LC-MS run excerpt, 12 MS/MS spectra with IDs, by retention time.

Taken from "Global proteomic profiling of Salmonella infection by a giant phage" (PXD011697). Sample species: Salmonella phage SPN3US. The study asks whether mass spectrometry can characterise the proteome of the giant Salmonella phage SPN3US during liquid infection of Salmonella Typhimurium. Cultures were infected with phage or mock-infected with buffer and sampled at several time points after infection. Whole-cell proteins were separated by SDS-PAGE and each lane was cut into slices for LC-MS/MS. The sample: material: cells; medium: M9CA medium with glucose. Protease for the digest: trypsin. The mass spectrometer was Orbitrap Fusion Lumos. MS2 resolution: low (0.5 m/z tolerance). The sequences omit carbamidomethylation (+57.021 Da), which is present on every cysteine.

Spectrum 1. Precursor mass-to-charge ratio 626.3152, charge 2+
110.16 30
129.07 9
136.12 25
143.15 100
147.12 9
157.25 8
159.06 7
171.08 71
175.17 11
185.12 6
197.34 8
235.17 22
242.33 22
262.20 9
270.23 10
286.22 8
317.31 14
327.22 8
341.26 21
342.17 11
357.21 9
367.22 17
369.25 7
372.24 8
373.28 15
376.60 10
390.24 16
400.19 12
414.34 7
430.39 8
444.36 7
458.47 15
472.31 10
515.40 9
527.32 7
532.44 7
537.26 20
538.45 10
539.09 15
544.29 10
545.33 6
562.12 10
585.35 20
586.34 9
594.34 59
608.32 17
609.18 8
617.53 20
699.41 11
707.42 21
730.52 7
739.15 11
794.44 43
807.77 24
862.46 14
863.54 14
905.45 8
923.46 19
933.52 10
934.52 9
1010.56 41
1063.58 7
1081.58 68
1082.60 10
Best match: AVASESIGFQDK - 99%
Modified residues: none; Elemental formula: C54H86N14O20; Precursor mass error: +1.3 ppm; Source protein: Putative virion structural protein 1 (SPN3US_0045, G5DED8); Taxon: Salmonella phage
Fragment assignments: 129.07: y1-H2O+; 143.15: a2+; 147.12: y1+; 171.08: b2+; 242.33: b3+; 262.20: y2+; 372.24: y3-H2O+; 390.24: y3+; 527.32: b6-H2O+; 532.44: y10-H2O++; 537.26: y4+; 545.33: b6+; 594.34: y5+; 617.53: prec-H2O++; 707.42: y6+; 794.44: y7+; 862.46: b9+; 905.45: y8-H2O+; 923.46: y8+; 1010.56: y9+; 1063.58: y10-H2O+; 1081.58: y10+; 1082.60: y10+ 13C

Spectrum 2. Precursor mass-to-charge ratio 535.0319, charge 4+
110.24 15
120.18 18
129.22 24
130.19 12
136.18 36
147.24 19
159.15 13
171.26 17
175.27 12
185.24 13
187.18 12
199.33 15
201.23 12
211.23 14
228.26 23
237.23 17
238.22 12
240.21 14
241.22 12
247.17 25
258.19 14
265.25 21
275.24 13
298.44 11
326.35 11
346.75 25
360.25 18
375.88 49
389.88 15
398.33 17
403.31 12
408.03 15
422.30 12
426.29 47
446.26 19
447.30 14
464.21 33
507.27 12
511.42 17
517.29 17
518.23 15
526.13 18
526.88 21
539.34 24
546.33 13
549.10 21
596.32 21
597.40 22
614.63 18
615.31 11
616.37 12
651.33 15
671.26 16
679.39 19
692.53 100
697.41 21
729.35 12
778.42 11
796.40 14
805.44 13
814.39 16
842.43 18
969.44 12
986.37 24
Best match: TRPAIGTVLNQGDYDNFKK - 99%
Modified residues: none; Elemental formula: C94H149N27O30; Precursor mass error: +1.0 ppm
Fragment assignments: 120.18: imm F; 136.18: imm Y; 147.24: y1+; 258.19: b2+; 275.24: y2+; 326.35: y5++; 422.30: y3+; 426.29: b4+; 539.34: b5+; 596.32: b6+; 651.33: y5+; 671.26: y11++; 679.39: b7-H2O+ or y18+++; 697.41: b7+; 778.42: b8-H2O+; 796.40: b8+ or y6-H2O+; 814.39: y6+; 969.44: y8-NH3+; 986.37: y8+

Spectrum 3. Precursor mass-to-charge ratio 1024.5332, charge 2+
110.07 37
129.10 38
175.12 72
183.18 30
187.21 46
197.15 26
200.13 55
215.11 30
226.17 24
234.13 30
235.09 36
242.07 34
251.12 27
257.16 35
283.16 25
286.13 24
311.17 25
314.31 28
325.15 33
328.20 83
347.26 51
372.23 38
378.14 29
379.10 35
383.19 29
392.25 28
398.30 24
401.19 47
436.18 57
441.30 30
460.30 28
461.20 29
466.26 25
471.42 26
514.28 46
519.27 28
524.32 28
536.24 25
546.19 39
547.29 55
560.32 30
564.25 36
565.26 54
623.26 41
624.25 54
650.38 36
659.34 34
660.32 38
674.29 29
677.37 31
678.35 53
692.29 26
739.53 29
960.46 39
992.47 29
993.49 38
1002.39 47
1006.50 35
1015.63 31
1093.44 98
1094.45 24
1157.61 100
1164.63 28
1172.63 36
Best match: AQQLTLTAPEM[Oxidation]TVLVGGM[Oxidation]R - 90%
Modified residues: oxidation on M11 and oxidation on M18; Elemental formula: C86H150N24O29S2; Precursor mass error: +3.7 ppm
Fragment assignments: 175.12: y1+; 183.18: b2-NH3+; 200.13: b2+; 311.17: b3-NH3+; 328.20: b3+; 379.10: y3+; 436.18: y4+; 441.30: b4+; 524.32: b5-H2O+; 739.53: b7-NH3+; 1015.63: prec-H2O++

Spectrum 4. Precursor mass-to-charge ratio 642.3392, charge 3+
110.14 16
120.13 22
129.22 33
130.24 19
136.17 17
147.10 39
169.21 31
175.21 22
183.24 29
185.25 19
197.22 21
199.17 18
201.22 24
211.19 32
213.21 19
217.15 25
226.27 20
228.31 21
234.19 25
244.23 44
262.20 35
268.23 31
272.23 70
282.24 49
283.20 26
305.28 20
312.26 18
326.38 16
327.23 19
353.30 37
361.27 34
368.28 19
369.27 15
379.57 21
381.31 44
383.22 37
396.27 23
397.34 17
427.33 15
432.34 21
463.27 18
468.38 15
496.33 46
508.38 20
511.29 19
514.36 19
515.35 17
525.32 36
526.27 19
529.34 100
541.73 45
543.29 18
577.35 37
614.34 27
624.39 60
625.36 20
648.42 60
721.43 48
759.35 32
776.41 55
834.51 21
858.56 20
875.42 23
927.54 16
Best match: GPQIEPVLSEVQANSAASK - 99%
Modified residues: none; Elemental formula: C82H137N23O30; Precursor mass error: +2.9 ppm
Fragment assignments: 129.22: y1-H2O+; 147.10: y1+; 217.15: y2-NH3+; 234.19: y2+; 305.28: y3+; 368.28: a4+; 396.27: b4+; 463.27: y5+; 525.32: b5+; 577.35: y6+; 648.42: y7+; 721.43: b7+; 776.41: y8+; 834.51: b8+; 875.42: y9+

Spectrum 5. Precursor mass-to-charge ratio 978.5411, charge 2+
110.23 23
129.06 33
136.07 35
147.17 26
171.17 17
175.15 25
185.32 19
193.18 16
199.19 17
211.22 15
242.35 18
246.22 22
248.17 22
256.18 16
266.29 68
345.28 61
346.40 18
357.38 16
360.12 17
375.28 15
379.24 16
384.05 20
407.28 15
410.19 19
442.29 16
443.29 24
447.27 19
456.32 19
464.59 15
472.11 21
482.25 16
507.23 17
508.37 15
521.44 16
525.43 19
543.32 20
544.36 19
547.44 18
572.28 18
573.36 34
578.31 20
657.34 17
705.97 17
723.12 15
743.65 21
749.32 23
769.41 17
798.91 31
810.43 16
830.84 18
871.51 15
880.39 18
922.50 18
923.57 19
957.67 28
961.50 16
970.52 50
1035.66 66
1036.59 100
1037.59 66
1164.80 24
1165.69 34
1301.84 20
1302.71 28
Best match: TPTGDAIHKPLIFTFAAR - 90%
Modified residues: none; Elemental formula: C91H142N24O24; Precursor mass error: +2.4 ppm; Source protein: Putative tail sheath protein (SPN3US_0256, G5DEZ9); Taxon: Salmonella phage
Fragment assignments: 110.23: imm H; 171.17: a2+; 175.15: y1+; 199.19: b2+; 246.22: y2+; 447.27: y4-NH3+; 543.32: b6+; 573.36: y10-H2O++; 970.52: prec-NH3++; 1035.66: y9+

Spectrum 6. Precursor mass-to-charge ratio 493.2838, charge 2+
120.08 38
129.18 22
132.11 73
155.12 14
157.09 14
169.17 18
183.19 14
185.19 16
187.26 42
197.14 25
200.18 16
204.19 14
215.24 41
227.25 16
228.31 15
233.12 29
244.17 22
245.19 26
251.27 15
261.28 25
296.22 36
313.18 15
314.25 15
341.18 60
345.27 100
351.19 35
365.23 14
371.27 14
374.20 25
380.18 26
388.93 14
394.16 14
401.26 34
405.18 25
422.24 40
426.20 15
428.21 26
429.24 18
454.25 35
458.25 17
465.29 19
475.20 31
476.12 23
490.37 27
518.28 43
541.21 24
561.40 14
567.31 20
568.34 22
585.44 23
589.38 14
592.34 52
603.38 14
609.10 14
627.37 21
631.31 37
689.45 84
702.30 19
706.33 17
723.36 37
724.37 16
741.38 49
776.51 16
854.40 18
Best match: LTVSPENLI - 99%
Modified residues: none; Elemental formula: C44H76N10O15; Precursor mass error: +3.9 ppm
Fragment assignments: 132.11: y1+; 187.26: a2+; 197.14: b2-H2O+; 215.24: b2+; 245.19: y2+; 296.22: b3-H2O+; 314.25: b3+; 341.18: y3-H2O+; 401.26: b4+; 567.31: y5-H2O+; 568.34: y5-NH3+; 585.44: y5+; 627.37: b6+; 723.36: b7-H2O+; 741.38: b7+; 854.40: b8+

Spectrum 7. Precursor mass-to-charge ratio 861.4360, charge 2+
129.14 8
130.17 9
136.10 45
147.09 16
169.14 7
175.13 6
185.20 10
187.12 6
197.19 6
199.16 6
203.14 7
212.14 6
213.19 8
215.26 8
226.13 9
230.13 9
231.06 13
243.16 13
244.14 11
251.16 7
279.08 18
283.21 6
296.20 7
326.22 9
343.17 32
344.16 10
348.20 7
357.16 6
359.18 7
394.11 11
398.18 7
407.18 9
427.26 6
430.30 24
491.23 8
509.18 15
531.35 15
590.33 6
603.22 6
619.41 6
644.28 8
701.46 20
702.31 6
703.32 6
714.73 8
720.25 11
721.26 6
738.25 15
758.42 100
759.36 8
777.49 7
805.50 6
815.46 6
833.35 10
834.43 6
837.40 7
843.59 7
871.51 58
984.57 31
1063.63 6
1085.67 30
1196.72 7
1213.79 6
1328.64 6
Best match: DDYDQTLLGGLTSPVK - 99%
Modified residues: none; Elemental formula: C75H120N18O28; Precursor mass error: +3.2 ppm
Fragment assignments: 129.14: y1-H2O+; 130.17: y1-NH3+; 136.10: imm Y; 147.09: y1+; 203.14: a2+; 213.19: b2-H2O+; 231.06: b2+; 326.22: y3-NH3+; 343.17: y3+; 394.11: b3+; 427.26: y9-H2O++; 430.30: y4+; 491.23: b4-H2O+; 509.18: b4+; 531.35: y5+; 644.28: y6+; 701.46: y7+; 702.31: y7+ 13C; 720.25: b6-H2O+; 738.25: b6+; 758.42: y8+; 759.36: y8+ 13C; 833.35: b7-H2O+; 871.51: y9+; 984.57: y10+; 1085.67: y11+; 1196.72: y12-NH3+; 1213.79: y12+; 1328.64: y13+

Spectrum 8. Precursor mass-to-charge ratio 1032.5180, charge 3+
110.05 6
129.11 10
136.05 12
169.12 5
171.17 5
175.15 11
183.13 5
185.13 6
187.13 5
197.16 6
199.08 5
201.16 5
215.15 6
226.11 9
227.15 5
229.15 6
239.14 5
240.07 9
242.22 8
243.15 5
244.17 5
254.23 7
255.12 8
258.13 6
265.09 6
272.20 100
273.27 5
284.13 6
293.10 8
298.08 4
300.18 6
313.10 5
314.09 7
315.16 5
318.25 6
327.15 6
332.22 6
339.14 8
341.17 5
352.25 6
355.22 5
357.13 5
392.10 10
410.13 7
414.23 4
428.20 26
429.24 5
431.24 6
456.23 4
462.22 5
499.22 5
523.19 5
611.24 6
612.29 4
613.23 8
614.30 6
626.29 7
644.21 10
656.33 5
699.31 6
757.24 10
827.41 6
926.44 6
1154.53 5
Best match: EYITHLVQSAYYDTEKDIVQLQADPR - 90%
Modified residues: none; Elemental formula: C138H211N35O46; Precursor mass error: +2.4 ppm
Fragment assignments: 110.05: imm H; 136.05: imm Y; 175.15: y1+; 255.12: y2-NH3+; 265.09: a2+; 272.20: y2+; 293.10: b2+; 414.23: y7++; 626.29: b5-H2O+; 644.21: b5+; 699.31: y6+; 827.41: y7+; 926.44: y8+; 1154.53: y10+

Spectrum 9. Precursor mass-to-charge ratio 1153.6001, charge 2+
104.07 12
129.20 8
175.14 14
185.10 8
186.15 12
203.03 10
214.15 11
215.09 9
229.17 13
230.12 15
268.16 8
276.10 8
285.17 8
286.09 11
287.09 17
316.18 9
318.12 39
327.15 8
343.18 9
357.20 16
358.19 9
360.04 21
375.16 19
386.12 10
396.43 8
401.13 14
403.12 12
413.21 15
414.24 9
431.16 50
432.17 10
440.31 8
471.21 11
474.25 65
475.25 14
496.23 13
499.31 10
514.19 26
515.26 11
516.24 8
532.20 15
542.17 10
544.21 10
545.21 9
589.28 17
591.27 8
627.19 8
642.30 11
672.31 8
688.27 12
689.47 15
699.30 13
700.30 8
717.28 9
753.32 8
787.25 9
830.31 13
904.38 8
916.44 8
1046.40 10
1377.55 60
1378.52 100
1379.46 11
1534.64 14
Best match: IDMALTQGVPSFMQVVDVVTR - 99%
Modified residues: none; Elemental formula: C101H168N26O31S2; Precursor mass error: +2.0 ppm
Fragment assignments: 104.07: imm M; 175.14: y1+; 229.17: b2+; 276.10: y2+; 357.20: y3-H2O+; 360.04: b3+; 375.16: y3+; 403.12: a4+; 413.21: b4-H2O+; 431.16: b4+; 432.17: b4+ 13C; 474.25: y4+; 475.25: y4+ 13C; 544.21: b5+; 589.28: y5+; 627.19: b6-H2O+; 688.27: y6+; 689.47: y12++; 830.31: b8+; 1046.40: y9+; 1377.55: y12+

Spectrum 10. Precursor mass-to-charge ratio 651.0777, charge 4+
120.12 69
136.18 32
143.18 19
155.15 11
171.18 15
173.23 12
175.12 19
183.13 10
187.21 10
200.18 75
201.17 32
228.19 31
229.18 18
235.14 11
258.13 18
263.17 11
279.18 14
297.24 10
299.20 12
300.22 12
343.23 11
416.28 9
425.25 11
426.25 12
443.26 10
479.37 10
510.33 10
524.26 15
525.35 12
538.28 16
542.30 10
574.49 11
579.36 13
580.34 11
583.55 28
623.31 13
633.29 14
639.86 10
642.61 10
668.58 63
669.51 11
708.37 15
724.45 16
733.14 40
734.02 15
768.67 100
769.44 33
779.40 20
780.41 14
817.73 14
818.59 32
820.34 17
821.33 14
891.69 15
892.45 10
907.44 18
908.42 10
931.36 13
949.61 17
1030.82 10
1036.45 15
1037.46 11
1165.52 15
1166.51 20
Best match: NIAGSVYDFVAEGIEEQAEYLKR - 99%
Modified residues: none; Elemental formula: C116H177N29O39; Precursor mass error: +2.2 ppm
Fragment assignments: 120.12: imm F; 136.18: imm Y; 175.12: y1+; 200.18: a2+; 228.19: b2+; 299.20: b3+; 416.28: y3+; 425.25: b5-H2O+; 443.26: b5+; 524.26: b6-H2O+; 542.30: b6+; 579.36: y4+; 639.86: y10++; 668.58: y11++; 708.37: y5+; 733.14: y12++; 768.67: y13++ or y20+++; 779.40: y6+; 820.34: b8+; 891.69: y15++; 907.44: y7+; 908.42: y7+ 13C; 1036.45: y8+; 1037.46: y8+ 13C; 1165.52: y9+

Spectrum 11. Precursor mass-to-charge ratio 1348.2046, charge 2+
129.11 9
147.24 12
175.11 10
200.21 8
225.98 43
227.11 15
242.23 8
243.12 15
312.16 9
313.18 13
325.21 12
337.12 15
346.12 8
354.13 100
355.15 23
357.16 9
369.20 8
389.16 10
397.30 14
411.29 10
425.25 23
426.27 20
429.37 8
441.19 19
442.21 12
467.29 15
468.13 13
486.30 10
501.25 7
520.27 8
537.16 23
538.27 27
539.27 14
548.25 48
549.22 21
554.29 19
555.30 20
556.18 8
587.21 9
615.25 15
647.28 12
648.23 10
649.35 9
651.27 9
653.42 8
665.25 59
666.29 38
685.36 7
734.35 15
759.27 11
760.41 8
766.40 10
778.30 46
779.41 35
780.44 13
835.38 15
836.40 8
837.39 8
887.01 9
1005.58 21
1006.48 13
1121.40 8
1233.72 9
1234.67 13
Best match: [Gln->pyro-Glu]-QISPQQLFPGAQAIIDGLTSVGGDTAK - 90%
Modified residues: cyclisation to pyroglutamate on the N-terminus; Elemental formula: C119H191N31O40; Precursor mass error: +3.0 ppm
Fragment assignments: 129.11: y1-H2O+; 147.24: y1+; 312.16: b3+; 520.27: b5-NH3+; 537.16: b5+; 548.25: y6+; 549.22: y6+ 13C; 647.28: y7+ or b6-H2O+; 665.25: b6+; 734.35: y8+; 778.30: b7+; 835.38: y9+; 836.40: y9+ 13C; 837.39: y18++; 1005.58: y11+; 1006.48: y11+ 13C; 1233.72: y13+

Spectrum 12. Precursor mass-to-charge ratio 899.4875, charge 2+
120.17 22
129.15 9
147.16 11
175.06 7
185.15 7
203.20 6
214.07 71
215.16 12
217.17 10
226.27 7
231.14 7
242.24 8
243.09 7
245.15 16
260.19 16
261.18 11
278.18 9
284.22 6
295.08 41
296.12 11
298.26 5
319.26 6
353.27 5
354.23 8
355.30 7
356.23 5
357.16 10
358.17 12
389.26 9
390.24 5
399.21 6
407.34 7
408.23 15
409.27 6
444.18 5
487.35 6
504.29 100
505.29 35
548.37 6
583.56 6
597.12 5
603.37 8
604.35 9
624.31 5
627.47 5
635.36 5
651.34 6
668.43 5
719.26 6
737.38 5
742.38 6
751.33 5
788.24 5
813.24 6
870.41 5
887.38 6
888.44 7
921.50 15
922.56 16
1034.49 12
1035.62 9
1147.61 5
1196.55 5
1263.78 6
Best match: FM[Oxidation]LQDLLGNFVPFLK - 99%
Modified residues: oxidation on M2; Elemental formula: C87H132N18O21S; Precursor mass error: +3.9 ppm
Fragment assignments: 129.15: y1-H2O+; 147.16: y1+; 242.24: y2-H2O+; 260.19: y2+; 295.08: b2+; 389.26: y3-H2O+; 407.34: y3+; 408.23: b3+; 409.27: b3+ 13C; 487.35: y4-NH3+; 504.29: y4+; 505.29: y4+ 13C; 603.37: y5+; 651.34: b5+; 921.50: y8+; 1034.49: y9+; 1035.62: y9+ 13C; 1147.61: y10+